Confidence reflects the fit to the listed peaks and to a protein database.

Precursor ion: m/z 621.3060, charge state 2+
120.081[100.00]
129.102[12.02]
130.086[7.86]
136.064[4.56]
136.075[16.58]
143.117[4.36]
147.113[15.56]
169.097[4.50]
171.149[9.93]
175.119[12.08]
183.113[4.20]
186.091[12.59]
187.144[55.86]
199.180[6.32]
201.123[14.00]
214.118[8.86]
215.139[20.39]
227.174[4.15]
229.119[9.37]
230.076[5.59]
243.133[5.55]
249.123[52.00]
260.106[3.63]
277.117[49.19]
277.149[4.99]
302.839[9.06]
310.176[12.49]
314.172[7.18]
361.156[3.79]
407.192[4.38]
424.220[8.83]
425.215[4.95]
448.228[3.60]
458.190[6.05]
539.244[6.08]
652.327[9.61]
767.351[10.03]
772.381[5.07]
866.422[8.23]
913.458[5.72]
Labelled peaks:
y1 +K: 147.11
y2 +Y: 310.18
y3 +N: 424.22
y4 +D: 539.24
y5 +I: 652.33
y6 +D: 767.35
y7 +V: 866.42
b2 +FE: 277.12
y1-H2O: 129.10
y1-NH3: 130.09
y3-NH3: 407.19
a2: 249.12
internal EV-CO: 201.12
internal EV: 229.12
internal DN: 230.08
internal VVD: 314.17
internal DIDN: 458.19
immonium F: 120.08
immonium Y: 136.08
Possible sequences:
1) FEVVDIDNYK - firm
Formula: C57H84N12O19 | Monoisotopic mass: 1240.5976 Da | Backbone bonds with an ion: 8 of 9 | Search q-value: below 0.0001 | Taxon: Proteus mirabilis | Precursor neutral mass: 1240.597 Da | Residues the ladder does not order: F1-E2

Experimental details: Organisms in this study: Candida albicans and Proteus mirabilis HI4320. The sample: strain: HI4320; medium: KBM cell culture medium; treatment: none (unconditioned medium); time: 5 h. Peptides were generated by digestion with trypsin. The instrument used was Q Exactive HF.